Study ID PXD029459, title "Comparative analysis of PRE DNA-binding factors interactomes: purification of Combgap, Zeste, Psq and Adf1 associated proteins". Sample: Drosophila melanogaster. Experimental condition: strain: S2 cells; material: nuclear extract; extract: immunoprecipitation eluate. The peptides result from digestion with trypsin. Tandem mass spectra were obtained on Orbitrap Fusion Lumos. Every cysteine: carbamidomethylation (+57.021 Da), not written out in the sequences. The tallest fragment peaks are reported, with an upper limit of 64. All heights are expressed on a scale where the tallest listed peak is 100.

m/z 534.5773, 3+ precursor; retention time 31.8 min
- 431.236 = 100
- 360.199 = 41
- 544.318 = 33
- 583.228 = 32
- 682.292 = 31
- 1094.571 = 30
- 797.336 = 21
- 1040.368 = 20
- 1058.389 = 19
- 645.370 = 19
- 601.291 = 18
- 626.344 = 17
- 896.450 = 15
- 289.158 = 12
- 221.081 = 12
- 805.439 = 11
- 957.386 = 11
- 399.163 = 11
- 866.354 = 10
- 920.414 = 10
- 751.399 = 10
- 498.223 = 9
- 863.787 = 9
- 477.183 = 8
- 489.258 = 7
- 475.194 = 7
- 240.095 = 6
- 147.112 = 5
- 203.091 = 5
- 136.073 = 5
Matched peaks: y3 (289.158); y4 (360.199); b7++ (399.163); y5 (431.236); y6 (544.318); b5 (583.228); y7 (645.370); b6 (682.292); b7 (797.336); y9 (920.414); b9 (1058.389)
Assignment: CHGDLVDCTLAAGGR (confidence 99%)
Mods: only the fixed ones; Chemical formula: C63H104N22O23S2; Intensity explained: 60%; Bonds covered: 8 of 14; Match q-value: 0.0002; From protein: Transcription activator GAGA (Trl, Q08605); Protein positions: 29-43; Taxon: Drosophila melanogaster; Neutral mass: 1600.710 Da